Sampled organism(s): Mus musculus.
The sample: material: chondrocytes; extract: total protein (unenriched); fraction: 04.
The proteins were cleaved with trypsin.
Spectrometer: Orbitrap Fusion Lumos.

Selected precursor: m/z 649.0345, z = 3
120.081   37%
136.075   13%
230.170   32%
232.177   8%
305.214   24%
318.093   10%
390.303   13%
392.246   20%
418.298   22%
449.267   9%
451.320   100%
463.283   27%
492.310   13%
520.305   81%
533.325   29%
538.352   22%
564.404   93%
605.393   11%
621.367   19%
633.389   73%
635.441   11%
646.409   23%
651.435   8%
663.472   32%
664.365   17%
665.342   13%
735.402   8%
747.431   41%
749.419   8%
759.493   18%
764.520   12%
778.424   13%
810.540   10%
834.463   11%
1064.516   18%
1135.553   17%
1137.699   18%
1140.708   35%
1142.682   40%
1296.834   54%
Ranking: {"(tmtpro)-SGALNSN(deam)DAFVLK(tmtpro)": "95%"}
Modifications: a TMTpro tag on the N-terminus, deamidation on N7 and a TMTpro tag on K13 | Calculated monoisotopic mass: 1944.0813 Da | Precursor error: +0.2 ppm | Intensity explained: 56% | Observed mass: 1944.082 Da | Order taken from the database: N7-D8
Labelled peaks:
mz,ion
120.081,imm F
305.214,intact tag
318.093,SN(deam)D internal
392.246,b1
449.267,b2
451.320,y1
492.310,a3
520.305,b3
564.404,y2
605.393,a4
633.389,b4
663.472,y3
747.431,b5
810.540,y4
834.463,b6
1064.516,b8
1135.553,b9